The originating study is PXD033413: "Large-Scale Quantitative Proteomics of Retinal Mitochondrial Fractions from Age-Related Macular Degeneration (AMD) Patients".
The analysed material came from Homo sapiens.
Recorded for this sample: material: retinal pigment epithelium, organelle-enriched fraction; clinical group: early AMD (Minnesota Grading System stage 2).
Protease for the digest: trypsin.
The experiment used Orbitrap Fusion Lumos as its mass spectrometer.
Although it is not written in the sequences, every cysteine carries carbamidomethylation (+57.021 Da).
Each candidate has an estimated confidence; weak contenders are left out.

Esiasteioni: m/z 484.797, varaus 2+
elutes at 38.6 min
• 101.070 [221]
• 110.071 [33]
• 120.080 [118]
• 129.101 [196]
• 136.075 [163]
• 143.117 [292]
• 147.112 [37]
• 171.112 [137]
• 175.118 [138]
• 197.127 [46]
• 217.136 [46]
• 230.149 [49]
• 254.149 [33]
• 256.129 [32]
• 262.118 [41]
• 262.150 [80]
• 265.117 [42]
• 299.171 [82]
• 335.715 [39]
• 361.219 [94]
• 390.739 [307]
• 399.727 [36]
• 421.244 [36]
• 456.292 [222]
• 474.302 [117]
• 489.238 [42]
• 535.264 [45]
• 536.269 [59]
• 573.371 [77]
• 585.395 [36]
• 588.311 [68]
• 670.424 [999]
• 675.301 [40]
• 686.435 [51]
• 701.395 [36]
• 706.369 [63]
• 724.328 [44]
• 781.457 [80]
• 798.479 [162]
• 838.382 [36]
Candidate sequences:
1) AVQPVLVSR (prob. 99%)
Formula: C43H77N13O12
From protein: Lysophosphatidylcholine acyltransferase 2 (LPCAT2, Q7L5N7)
Matched peaks:
| m/z | ion |
|---|---|
| 101.07 | immonium Q |
| 143.12 | a2 |
| 171.11 | b2 |
| 175.12 | y1 |
| 197.13 | internal PV |
| 262.15 | y2 |
| 299.17 | b3 |
| 335.72 | y6^2 |
| 361.22 | y3 |
| 390.74 | y7-H2O^2 |
| 456.29 | y4-H2O |
| 474.30 | y4 |
| 573.37 | y5 |
| 670.42 | y6 |
| 781.46 | y7-NH3 |
| 798.48 | y7 |